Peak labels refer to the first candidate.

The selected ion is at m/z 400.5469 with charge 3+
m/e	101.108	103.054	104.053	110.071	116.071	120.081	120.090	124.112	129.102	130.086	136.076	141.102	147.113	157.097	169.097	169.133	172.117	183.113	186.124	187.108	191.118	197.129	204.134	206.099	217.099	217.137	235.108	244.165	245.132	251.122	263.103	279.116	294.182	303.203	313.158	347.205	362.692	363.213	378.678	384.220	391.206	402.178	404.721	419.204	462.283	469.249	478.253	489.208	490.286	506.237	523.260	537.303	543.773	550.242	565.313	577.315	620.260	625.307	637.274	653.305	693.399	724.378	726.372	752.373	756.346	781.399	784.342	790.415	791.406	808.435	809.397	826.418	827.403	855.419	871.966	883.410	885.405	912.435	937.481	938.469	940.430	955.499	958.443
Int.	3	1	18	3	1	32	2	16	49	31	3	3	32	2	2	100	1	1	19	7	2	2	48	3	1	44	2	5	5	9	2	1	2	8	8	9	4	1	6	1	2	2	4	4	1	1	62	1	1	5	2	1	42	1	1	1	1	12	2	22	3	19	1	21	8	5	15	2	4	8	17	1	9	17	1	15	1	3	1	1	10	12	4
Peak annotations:
y1+ +K: 147.113
y2+ +G: 204.134
y3+ +V: 303.203
y5+ +SF: 537.303
y6+ +R: 693.399
y6++: 347.205
y7+ +D: 808.435
y7++: 404.721
y8+ +F: 955.499
y8++: 478.253
y9++ +M: 543.773
b2+ +LM: 245.132
y1-H2O+: 129.102
y1-NH3+: 130.086
y2-H2O+: 186.124
y2-NH3+: 187.108
y7-H2O+: 790.415
y7-NH3+: 791.406
y8-H2O+: 937.481
y8-NH3+: 938.469
y8-H2O++: 469.249
a2+: 217.137
int(VG): 157.097
int(SF-H2O): 217.099
int(SF): 235.108
int(MF-CO): 251.122
int(FD): 263.103
int(MF): 279.116
int(RSF): 391.206
int(FDR): 419.204
int(FDRS): 506.237
int(MFDR): 550.242
imm(K): 101.108
imm(M): 104.053
imm(F): 120.081
Top hit: LMFDRSFVGK
ID confidence: very strong, 99%
Mods: none; Precursor mass error: +1.7 ppm; Explained intensity: 57%; Cleavages seen: 8 of 9; Source protein: Phosphoglucomutase-1 (PGM1, P36871); Location: 448-457; Species: Homo sapiens

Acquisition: The sample was prepared from Homo sapiens. Sample details: method: Q Exactive, LC-MS/MS. The data were collected using HCD fragmentation.